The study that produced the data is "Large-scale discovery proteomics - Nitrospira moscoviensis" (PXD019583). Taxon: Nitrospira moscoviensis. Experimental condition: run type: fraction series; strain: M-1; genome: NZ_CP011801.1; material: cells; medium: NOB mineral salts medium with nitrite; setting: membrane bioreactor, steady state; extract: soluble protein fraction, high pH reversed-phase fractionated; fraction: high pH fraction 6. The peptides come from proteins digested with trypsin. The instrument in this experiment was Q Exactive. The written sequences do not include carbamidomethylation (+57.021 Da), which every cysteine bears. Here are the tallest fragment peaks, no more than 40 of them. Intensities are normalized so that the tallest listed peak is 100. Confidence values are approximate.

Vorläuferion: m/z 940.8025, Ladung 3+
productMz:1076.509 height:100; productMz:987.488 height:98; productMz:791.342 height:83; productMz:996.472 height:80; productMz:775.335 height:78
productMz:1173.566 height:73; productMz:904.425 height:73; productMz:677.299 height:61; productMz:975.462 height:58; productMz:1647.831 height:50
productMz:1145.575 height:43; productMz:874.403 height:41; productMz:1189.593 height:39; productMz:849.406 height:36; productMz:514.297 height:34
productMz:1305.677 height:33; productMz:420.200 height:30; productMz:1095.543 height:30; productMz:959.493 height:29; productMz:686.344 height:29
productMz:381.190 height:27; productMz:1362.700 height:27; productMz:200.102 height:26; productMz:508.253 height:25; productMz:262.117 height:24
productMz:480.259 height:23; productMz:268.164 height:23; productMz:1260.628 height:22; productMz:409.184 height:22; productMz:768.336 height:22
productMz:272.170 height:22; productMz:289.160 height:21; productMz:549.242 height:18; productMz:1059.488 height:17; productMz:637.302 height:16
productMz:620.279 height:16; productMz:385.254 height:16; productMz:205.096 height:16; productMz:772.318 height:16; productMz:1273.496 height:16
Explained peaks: 272.170 = y2 +PR, 385.254 = y3 +L, 514.297 = y4 +E, 686.344 = y6 +GD, 849.406 = y7 +Y, 996.472 = y8 +F, 1095.543 = y9 +V, 1305.677 = y11 +PL, 1362.700 = y12 +G, 1647.831 = y15 +PST, 775.335 = b7, 874.403 = b8 +V, 987.488 = b9 +L, 1173.566 = b10 +W, 959.493 = a9, 1145.575 = a10, 268.164 = int GPL
Top hit: RTDVGMDVLWPSTGPLVFYGDELPR
Certainty: 0.99
Calculated mass: 2819.3953 Da
Mass error: -3.4 ppm
Matched intensity: 49%
Bond coverage: 13 of 24
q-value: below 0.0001